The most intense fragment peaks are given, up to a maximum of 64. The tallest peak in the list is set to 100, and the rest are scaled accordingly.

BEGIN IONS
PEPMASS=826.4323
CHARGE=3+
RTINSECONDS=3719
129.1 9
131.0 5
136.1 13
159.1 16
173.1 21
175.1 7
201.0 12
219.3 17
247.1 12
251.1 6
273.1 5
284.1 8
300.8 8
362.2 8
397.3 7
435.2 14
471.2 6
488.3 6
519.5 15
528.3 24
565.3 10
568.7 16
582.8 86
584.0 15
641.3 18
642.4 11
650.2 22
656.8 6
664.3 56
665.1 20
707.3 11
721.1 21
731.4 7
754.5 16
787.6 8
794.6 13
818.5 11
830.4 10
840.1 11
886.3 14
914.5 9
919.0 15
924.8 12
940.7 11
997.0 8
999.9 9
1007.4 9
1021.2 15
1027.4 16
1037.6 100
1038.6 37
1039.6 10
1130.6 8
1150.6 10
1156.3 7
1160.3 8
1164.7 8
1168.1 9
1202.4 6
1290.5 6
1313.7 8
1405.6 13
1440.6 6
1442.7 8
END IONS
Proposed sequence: SASTEATHEIHYIPSVLLGPQAR
Reliability: 0.99
Modifications: none | Theoretical neutral mass: 2476.2710 Da | Mass error: +1.6 ppm | Bonds covered: 12 of 22 | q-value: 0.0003 | Protein's organism: Mus musculus | Measured neutral mass: 2476.275 Da
What each peak is: 175.1 is y1 +R, 471.2 is y4 +PQA, 528.3 is y5 +G, 641.3 is y6 +L, 754.5 is y7 +L, 1037.6 is y10 +PSV, 519.5 is y10++, 1150.6 is y11 +I, 1313.7 is y12 +Y, 565.3 is y15+++ +EIH, 1160.3 is y21++, 159.1 is b2 +SA, 914.5 is b9, 1027.4 is b10 +I, 582.8 is b11++ +H, 664.3 is b12++ +Y, 1440.6 is b13 +I, 721.1 is b13++, 919.0 is b17++, 131.0 is a2, 886.3 is a9, 136.1 is imm. Y, 1038.6 is y10 13C

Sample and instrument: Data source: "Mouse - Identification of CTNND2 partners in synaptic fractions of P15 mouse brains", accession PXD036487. Sampled organism(s): Mus musculus. Cleavage enzyme: trypsin. Instrument = Orbitrap Fusion; fragmentation = HCD. Fragment tolerance: 0.5 m/z.